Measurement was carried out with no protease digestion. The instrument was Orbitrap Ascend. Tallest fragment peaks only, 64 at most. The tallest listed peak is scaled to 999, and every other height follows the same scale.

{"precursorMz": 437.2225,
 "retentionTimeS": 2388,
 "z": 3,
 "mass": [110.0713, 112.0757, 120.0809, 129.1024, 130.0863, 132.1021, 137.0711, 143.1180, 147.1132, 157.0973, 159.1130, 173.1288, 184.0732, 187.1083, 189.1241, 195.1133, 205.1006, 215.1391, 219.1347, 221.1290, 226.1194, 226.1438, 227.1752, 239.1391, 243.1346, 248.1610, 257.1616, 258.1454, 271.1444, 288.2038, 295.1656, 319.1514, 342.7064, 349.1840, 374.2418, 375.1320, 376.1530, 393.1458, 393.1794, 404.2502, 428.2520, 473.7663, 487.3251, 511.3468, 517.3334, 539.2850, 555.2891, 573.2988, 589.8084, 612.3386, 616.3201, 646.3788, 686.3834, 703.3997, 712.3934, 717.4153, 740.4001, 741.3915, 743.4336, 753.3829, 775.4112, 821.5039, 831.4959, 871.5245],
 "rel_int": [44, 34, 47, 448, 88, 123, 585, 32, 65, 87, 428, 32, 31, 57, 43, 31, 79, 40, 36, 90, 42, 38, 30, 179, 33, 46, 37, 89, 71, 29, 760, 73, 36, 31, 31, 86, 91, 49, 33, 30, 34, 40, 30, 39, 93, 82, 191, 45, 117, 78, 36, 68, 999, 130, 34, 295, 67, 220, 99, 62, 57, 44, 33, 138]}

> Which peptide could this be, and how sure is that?
* MTMDKSELVQK [secure, 99%]

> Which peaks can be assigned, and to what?
129.1024 y1-H2O | 130.0863 y1-NH3 | 147.1132 y1 | 205.1006 a2 | 257.1616 y2-H2O | 258.1454 y2-NH3 | 374.2418 y3 | 473.7663 y8^2+ | 487.3251 y4 | 539.2850 y9^2+ | 589.8084 y10^2+ | 703.3997 y6 | 831.4959 y7
Another precursor seems to contribute: GVAELGVTK, 2+, precursor 437.26. Ions: 157.0973 b2 | 248.1610 y2 | 404.2502 y4 | 517.3334 y5 | 646.3788 y6 | 717.4153 y7